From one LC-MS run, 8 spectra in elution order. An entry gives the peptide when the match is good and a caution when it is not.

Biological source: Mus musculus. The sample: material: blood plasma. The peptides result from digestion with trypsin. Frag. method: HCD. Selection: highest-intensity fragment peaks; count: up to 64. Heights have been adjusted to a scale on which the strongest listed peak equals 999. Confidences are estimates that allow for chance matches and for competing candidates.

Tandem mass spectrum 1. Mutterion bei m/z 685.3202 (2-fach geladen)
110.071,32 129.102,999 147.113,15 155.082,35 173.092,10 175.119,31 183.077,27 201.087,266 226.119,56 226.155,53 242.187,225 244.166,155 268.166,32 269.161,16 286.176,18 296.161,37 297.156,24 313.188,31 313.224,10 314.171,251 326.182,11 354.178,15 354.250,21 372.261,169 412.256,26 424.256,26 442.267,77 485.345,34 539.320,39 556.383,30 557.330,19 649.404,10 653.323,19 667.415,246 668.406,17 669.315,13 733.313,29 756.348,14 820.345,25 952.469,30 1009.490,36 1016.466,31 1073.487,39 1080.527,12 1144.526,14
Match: PGAAGPVSPM(ox)C(cam)PGR
P(correct): 0.45
Runners-up: PGAAGPVSPMC(cam)P(ox)GR (0.45); anything else (0.10)
Same sequence; the site is what is uncertain.
Peaks accounted for (first sequence):
226.119 → b3
1073.487 → y10
1009.490 → y10-CH4SO
155.082 → b2
175.119 → y1
1016.466 → y9
952.469 → y9-CH4SO
733.313 → y6
820.345 → y7
297.156 → b4
653.323 → p-CH4SO 2+
269.161 → a4
354.178 → b5
1144.526 → y11
756.348 → y7-CH4SO
669.315 → y6-CH4SO
1080.527 → y11-CH4SO
326.182 → a5

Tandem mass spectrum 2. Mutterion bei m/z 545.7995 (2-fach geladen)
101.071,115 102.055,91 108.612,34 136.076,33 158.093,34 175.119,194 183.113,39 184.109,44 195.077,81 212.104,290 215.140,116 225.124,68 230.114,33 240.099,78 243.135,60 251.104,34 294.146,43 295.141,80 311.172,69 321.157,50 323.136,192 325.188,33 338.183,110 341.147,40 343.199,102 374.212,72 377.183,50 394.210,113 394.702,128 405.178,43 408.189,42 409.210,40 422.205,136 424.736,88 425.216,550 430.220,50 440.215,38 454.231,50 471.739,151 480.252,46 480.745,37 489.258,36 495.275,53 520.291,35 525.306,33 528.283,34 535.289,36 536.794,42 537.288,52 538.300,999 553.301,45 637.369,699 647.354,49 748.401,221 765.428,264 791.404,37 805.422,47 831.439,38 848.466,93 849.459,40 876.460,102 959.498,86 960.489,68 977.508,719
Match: LET(-h2o)QVLSYR
P(correct): 0.90
Runners-up: none
Peaks accounted for:
538.300 → y4
977.508 → y8
637.369 → y5
425.216 → y3
212.104 → internal T(-h2o)Q
765.428 → y6
748.401 → y6-NH3
175.119 → y1
323.136 → internal ET(-h2o)Q-H2O
215.140 → a2
101.071 → imm(Q)
338.183 → y2
848.466 → y7
102.055 → imm(E)
424.736 → y7 2+
959.498 → y8-H2O
374.212 → y6-H2O 2+
311.172 → internal T(-h2o)QV
225.124 → b2-H2O
960.489 → y8-NH3
243.135 → b2
537.288 → p-NH3 2+
454.231 → b4
321.157 → y2-NH3
480.252 → y8-H2O 2+
553.301 → b5
184.109 → internal T(-h2o)Q-CO
536.794 → p-H2O 2+
408.189 → y3-NH3
341.147 → internal ET(-h2o)Q
440.215 → internal ET(-h2o)QV
831.439 → y7-NH3
480.745 → y8-NH3 2+
535.289 → b5-H2O
489.258 → y8 2+
520.291 → y4-H2O
251.104 → internal SY
158.093 → y1-NH3
136.076 → imm(Y)
525.306 → a5

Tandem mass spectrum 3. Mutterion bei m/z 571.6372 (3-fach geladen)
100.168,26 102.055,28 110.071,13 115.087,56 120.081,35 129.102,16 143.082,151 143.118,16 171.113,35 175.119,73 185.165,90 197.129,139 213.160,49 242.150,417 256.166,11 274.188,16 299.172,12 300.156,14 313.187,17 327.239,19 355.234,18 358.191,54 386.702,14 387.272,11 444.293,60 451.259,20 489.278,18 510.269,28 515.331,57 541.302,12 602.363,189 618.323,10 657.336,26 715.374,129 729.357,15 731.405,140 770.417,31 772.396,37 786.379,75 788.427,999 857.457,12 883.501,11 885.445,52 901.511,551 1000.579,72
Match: none found

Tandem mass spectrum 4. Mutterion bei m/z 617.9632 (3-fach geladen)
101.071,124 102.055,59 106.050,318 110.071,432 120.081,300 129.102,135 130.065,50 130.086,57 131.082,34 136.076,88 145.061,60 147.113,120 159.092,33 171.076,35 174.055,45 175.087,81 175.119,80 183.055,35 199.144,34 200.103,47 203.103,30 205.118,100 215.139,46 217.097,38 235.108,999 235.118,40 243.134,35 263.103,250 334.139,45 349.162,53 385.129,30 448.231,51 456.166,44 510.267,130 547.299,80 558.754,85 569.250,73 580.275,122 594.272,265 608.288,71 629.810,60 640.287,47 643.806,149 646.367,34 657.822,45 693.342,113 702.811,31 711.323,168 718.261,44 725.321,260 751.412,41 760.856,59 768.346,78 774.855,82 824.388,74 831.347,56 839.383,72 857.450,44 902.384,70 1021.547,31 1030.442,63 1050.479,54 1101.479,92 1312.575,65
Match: DFASC(cam)HLAQAPNHVVVS
P(correct): 0.99
Runners-up: none
Peaks accounted for:
235.108 → a2
110.071 → imm(H)
106.050 → y1
120.081 → imm(F)
725.321 → b13 2+
263.103 → b2
101.071 → imm(Q)
205.118 → y2
1101.479 → b10
774.855 → b14 2+
547.299 → internal PNHVV
824.388 → b15 2+
902.384 → b8
1312.575 → b12
1030.442 → b9
831.347 → b7
349.162 → internal PNH
448.231 → internal PNHV
200.103 → internal AQ
334.139 → b3
718.261 → b6
456.166 → internal ASC(cam)H
751.412 → y7
199.144 → internal VV
646.367 → internal PNHVVV
1021.547 → y10
385.129 → internal SC(cam)H

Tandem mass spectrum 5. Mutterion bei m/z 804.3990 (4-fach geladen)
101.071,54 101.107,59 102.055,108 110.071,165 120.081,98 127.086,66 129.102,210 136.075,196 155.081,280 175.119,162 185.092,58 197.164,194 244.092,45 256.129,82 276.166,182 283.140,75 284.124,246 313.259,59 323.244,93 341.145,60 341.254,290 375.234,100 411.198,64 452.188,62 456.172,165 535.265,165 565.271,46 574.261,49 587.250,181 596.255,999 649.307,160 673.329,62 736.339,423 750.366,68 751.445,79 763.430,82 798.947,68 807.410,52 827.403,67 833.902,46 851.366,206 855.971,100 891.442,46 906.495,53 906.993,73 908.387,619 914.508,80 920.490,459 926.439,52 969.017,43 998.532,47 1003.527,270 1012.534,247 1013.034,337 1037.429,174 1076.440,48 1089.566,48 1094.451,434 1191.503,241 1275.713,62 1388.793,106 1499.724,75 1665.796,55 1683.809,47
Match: KVLPGQQYVYVLHANEPSPGEGDSNC(cam)VTR
P(correct): 0.99
Runners-up: none
Peaks accounted for:
596.255 → y11 2+
908.387 → y8
920.490 → b16 2+
1094.451 → y10
736.339 → y6
1013.034 → b18 2+ iso1
341.254 → b3
155.081 → internal PG
1003.527 → b18-H2O 2+
1012.534 → b18 2+
284.124 → internal PGE
1191.503 → y11
851.366 → y7
136.075 → imm(Y)
276.166 → y2
587.250 → y11-H2O 2+
1037.429 → y9
110.071 → imm(H)
456.172 → internal PGEGD
535.265 → y4
175.119 → y1
649.307 → y5
102.055 → imm(E)
1388.793 → b12
375.234 → y3
855.971 → b15 2+
323.244 → b3-H2O
763.430 → b13 2+
914.508 → b8
751.445 → b7
283.140 → internal PGQ
798.947 → b14 2+
127.086 → internal PG-CO
411.198 → internal PGQQ
673.329 → internal PGQQYV
452.188 → internal HANE
1275.713 → b11
341.145 → internal NEP
313.259 → a3
101.107 → a1
185.092 → internal PS
101.071 → imm(Q)
574.261 → internal PGQQY
1089.566 → b20 2+
1076.440 → y10-H2O
244.092 → internal NE
969.017 → b17 2+

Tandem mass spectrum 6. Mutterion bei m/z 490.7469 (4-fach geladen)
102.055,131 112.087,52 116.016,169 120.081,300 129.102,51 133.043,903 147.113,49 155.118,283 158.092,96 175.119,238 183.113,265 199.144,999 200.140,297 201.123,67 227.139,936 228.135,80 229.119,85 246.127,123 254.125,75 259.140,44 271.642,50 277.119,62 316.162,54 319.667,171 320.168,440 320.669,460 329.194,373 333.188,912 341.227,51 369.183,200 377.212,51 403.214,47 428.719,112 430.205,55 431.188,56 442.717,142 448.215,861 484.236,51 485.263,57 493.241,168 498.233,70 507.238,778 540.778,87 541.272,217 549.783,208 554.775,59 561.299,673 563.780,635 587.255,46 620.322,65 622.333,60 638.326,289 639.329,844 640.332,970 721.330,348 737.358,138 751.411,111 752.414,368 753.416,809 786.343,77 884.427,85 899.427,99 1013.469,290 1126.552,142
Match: (cam)-GLKHEDFELLC(cam)LDGTR
P(correct): 0.35
Runners-up: GLKH(cam)EDFELLC(cam)LDGTR (0.20); GLK(cam)HEDFELLC(cam)LDGTR (0.10); GLKHE(cam)DFELLC(cam)LDGTR (0.05); anything else (0.30)
Same sequence; the site is what is uncertain.
Peaks accounted for (first sequence):
333.188 → y3
133.043 → imm(C(cam))
448.215 → y4
507.238 → b8 2+
561.299 → y5
563.780 → b9 2+
721.330 → y6
120.081 → imm(F)
200.140 → a2
1013.469 → b8
175.119 → y1
369.183 → b6 2+
442.717 → b7 2+
1126.552 → b9
737.358 → b6
102.055 → imm(E)
158.092 → y1-NH3
884.427 → b7
228.135 → b2
498.233 → b8-H2O 2+
620.322 → b10 2+
622.333 → b5
554.775 → b9-H2O 2+
431.188 → y4-NH3
430.205 → y4-H2O
316.162 → y3-NH3
112.087 → imm(R-NH3)
259.140 → y2-NH3

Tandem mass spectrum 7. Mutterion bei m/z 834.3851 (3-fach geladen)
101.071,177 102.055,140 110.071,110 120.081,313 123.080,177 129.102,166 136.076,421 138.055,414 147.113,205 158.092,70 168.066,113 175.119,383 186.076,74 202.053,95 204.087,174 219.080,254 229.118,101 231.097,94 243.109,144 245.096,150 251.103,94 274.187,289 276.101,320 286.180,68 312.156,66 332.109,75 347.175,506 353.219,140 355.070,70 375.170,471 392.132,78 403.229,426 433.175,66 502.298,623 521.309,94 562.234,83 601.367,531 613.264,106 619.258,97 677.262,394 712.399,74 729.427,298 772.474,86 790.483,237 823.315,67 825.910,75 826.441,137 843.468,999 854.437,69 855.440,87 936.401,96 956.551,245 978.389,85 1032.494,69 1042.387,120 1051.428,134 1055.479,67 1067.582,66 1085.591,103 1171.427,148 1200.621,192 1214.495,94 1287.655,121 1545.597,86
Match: AM(ox)GVPMM(diox)GLDYSDEINQVVEVR
P(correct): 0.45
Runners-up: AM(ox)GVPM(diox)MGLDYSDEINQVVEVR (0.40)
Same sequence; the site is what is uncertain.
Peaks accounted for (first sequence):
843.468 → y7
502.298 → y4
601.367 → y5
347.175 → a4
375.170 → b4
403.229 → y3
136.076 → imm(Y)
677.262 → internal PMM(diox)GLD
175.119 → y1
276.101 → b3
729.427 → y6
274.187 → y2
219.080 → b2
956.551 → y8
1200.621 → y10
101.071 → imm(Q)
243.109 → internal NQ
102.055 → imm(E)
826.441 → y7-NH3
1051.428 → b10
1287.655 → y11
1085.591 → y9
229.118 → internal LD
936.401 → b9
1214.495 → b11
251.103 → internal YS
1545.597 → b14
562.234 → internal PMM(diox)GL
392.132 → internal PMM(diox)
332.109 → internal SDE
712.399 → y6-NH3
158.092 → y1-NH3
1055.479 → y18-NH3 2+
823.315 → b8
1067.582 → y9-H2O

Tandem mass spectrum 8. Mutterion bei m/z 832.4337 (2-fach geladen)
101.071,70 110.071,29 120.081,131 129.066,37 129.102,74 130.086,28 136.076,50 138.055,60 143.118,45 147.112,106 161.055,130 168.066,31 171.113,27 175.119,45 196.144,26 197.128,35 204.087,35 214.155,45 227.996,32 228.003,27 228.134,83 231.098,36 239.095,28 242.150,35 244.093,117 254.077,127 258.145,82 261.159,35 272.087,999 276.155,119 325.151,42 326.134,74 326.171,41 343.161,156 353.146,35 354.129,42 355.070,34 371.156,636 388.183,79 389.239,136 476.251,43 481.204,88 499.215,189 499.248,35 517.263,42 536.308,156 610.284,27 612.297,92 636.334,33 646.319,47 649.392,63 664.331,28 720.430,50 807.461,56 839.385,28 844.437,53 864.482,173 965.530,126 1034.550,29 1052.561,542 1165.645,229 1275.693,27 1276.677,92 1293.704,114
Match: (fo)-DQVQISTGSALFIEK
P(correct): 0.80
Runners-up: anything else (0.20)
Peaks accounted for:
272.087 → b2
371.156 → b3
1052.561 → y10
1165.645 → y11
499.215 → b4
864.482 → y8
343.161 → a3
536.308 → y4
389.239 → y3
120.081 → imm(F)
254.077 → b2-H2O
965.530 → y9
276.155 → y2
244.093 → a2
1293.704 → y12
147.112 → y1
1276.677 → y12-NH3
612.297 → b5
481.204 → b4-H2O
228.134 → internal QV
258.145 → y2-H2O
129.102 → y1-H2O
101.071 → imm(Q)
649.392 → y5
807.461 → y7
720.430 → y6
214.155 → internal QI-CO
354.129 → b3-NH3
353.146 → b3-H2O
261.159 → internal LF
242.150 → internal QI
1034.550 → y10-H2O
839.385 → b8-H2O
130.086 → y1-NH3
1275.693 → y12-H2O